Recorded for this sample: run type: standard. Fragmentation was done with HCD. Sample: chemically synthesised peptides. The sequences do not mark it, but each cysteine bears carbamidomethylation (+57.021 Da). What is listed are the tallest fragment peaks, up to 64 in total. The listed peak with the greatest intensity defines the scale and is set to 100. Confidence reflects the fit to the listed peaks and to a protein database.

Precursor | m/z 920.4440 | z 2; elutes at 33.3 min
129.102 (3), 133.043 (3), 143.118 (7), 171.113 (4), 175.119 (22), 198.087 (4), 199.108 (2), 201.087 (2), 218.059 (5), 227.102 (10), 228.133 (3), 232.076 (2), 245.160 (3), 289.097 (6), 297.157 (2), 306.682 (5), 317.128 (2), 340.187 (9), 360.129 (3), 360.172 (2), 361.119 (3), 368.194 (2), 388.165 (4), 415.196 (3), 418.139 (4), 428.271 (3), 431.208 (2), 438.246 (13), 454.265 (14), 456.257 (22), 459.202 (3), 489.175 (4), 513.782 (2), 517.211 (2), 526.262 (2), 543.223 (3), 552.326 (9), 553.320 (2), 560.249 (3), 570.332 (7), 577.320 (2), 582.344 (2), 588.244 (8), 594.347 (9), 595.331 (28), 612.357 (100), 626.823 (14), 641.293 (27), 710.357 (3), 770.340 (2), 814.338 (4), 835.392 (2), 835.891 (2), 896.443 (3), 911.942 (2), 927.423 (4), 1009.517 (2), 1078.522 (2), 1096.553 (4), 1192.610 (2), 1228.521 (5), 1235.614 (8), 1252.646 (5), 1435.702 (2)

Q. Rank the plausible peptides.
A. AVGCAEPEIWDPSPRR
ID confidence: almost certain, 99%

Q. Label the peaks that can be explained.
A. 612.357 -> y5, 595.331 -> y5-NH3, 641.293 -> int. PEIWD, 175.119 -> y1, 626.823 -> y10 2+, 438.246 -> int. PSPR, 227.102 -> int. EP, 594.347 -> y5-H2O, 340.187 -> int. PEI, 588.244 -> b6, 1235.614 -> y10-NH3, 143.118 -> a2, 289.097 -> int. GCA, 218.059 -> int. GC, 1228.521 -> b11, 1252.646 -> y10, 171.113 -> b2, 418.139 -> int. GCAE, 814.338 -> b8, 927.423 -> b9, 388.165 -> b4, 710.357 -> y6-NH3, 896.443 -> y7-NH3, 361.119 -> int. CAE, 415.196 -> int. IWD, 428.271 -> y3, 560.249 -> a6, 459.202 -> b5, 133.043 -> immonium C(cam), 228.133 -> b3, 201.087 -> int. AE, 835.891 -> y14 2+ 13C, 513.782 -> y8 2+, 232.076 -> int. CA, 1009.517 -> y8-NH3, 526.262 -> int. PEIW, 360.172 -> a4, 911.942 -> parent-NH3 2+, 317.128 -> int. VGC, 835.392 -> y14 2+, 199.108 -> int. EP-CO, 1435.702 -> y12-NH3, 431.208 -> a5

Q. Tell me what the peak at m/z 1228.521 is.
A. For m/z 1228.521, the assignment is b11: the first 11 residues (AVGCAEPEIWD), charge 1+.